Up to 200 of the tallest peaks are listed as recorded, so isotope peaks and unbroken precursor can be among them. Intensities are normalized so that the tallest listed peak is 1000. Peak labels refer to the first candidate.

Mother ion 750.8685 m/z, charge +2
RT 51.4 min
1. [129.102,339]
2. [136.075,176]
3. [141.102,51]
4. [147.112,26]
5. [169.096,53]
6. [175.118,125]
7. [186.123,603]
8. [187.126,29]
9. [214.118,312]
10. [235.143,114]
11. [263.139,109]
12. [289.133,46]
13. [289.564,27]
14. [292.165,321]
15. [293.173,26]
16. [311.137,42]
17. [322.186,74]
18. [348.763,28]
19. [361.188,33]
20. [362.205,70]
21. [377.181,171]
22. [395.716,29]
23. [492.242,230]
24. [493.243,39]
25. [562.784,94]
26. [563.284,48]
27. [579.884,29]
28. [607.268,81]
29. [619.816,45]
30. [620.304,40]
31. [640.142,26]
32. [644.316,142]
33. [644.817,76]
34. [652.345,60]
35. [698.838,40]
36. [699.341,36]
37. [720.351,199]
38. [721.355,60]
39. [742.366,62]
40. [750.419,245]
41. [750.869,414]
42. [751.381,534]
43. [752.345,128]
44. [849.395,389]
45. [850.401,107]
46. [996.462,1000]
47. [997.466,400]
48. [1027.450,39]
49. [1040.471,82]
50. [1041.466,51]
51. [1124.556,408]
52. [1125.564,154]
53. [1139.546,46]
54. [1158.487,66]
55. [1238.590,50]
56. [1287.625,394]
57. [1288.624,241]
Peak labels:
| m/z | ion |
|---|---|
| 136.075 | Imm-Y |
| 175.118 | y(1) |
| 186.123 | a(2) |
| 187.126 | a(2) isotope |
| 214.118 | b(2) |
| 235.143 | int VY-CO |
| 263.139 | int VY |
| 292.165 | int YK |
| 377.181 | b(3) |
| 492.242 | y(4) |
| 493.243 | y(4) isotope |
| 562.784 | y(9)^2+ |
| 563.284 | y(9)^2+ isotope |
| 607.268 | y(5) |
| 644.316 | y(10)^2+ |
| 644.817 | y(10)^2+ isotope |
| 652.345 | b(5) |
| 720.351 | y(6) |
| 721.355 | y(6) isotope |
| 750.869 | parent^2+ |
| 849.395 | y(7) |
| 850.401 | y(7) isotope |
| 996.462 | y(8) |
| 997.466 | y(8) isotope |
| 1124.556 | y(9) |
| 1125.564 | y(9) isotope |
| 1287.625 | y(10) |
| 1288.624 | y(10) isotope |
Peptide: NVYKFELDTSER
Confidence: confident, 99%
Theoretical neutral mass: 1499.7256 Da
Error: -2.1 ppm
Bond coverage: 8 of 11
Protein: Dolichyl-diphosphooligosaccharide--protein glycosyltransferase subunit 2 (RPN2, P04844)
Observed mass: 1499.722 Da
Stretches of unproven order: N1-V2, T9-E11

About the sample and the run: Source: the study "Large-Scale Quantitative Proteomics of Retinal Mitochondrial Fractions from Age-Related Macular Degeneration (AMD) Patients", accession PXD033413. Organism(s): Homo sapiens. Sample conditions: material: retinal pigment epithelium, organelle-enriched fraction; clinical group: early AMD (Minnesota Grading System stage 2). enzyme=trypsin. MS used: Orbitrap Fusion Lumos.